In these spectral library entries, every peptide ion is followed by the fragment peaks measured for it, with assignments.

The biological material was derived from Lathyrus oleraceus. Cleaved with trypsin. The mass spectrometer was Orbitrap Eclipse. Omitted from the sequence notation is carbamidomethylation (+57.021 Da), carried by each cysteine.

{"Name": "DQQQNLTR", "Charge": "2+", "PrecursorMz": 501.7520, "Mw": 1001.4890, "ions": [[84.044,16,"imm. Q-NH3"],[88.039,18,"a1"],[98.023,4],[101.071,8,"imm. Q"],[115.050,6],[129.065,8],[133.060,42],[175.119,21,"y1"],[181.061,4],[184.072,4],[209.056,8],[226.082,13,"b2-H2O"],[227.066,18,"b2-NH3"],[240.098,9],[244.093,34,"b2"],[257.124,5,"int. QQ"],[261.120,4],[276.167,35,"y2"],[295.104,4],[337.115,8],[354.141,8,"b3-H2O"],[355.125,5,"b3-NH3"],[371.204,16,"y6-H2O++"],[372.152,7,"b3"],[389.251,18,"y3"],[435.234,8,"y7-H2O++"],[437.689,5],[446.202,4],[467.212,4],[475.721,14],[484.235,12],[486.268,6,"y4-NH3"],[613.342,5,"y5-H2O"],[614.326,13,"y5-NH3"],[631.353,65,"y5"],[724.374,4],[741.399,7,"y6-H2O"],[742.384,25,"y6-NH3"],[759.410,100,"y6"],[897.453,7]]}
How sure: 99%

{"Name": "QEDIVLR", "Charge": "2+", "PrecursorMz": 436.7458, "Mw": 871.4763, "ions": [[83.060,8],[84.044,33,"imm. E-H2O"],[84.081,12],[86.096,60,"imm. L/I"],[101.071,7,"a1"],[102.055,5,"imm. E"],[120.081,7],[129.066,6],[129.102,18],[130.086,5],[136.076,8],[147.113,7],[158.092,7,"y1-NH3"],[167.082,6],[175.119,53,"y1"],[185.165,6],[195.077,13],[201.124,23],[212.103,25],[213.087,14],[230.114,7,"a2"],[240.098,12,"b2-H2O"],[241.082,17,"b2-NH3"],[241.134,8],[258.160,12],[271.177,11,"y2-NH3"],[288.204,42,"y2"],[294.161,6],[355.125,15,"b3-H2O"],[356.110,13,"b3-NH3"],[387.272,91,"y3"],[418.736,10],[427.741,100,"precursor-H2O++"],[441.199,12],[468.209,10,"b4-H2O"],[500.356,41,"y4"],[567.277,8,"b5-H2O"],[587.315,29],[615.383,70,"y5"],[744.425,14,"y6"]]}
How sure: 99%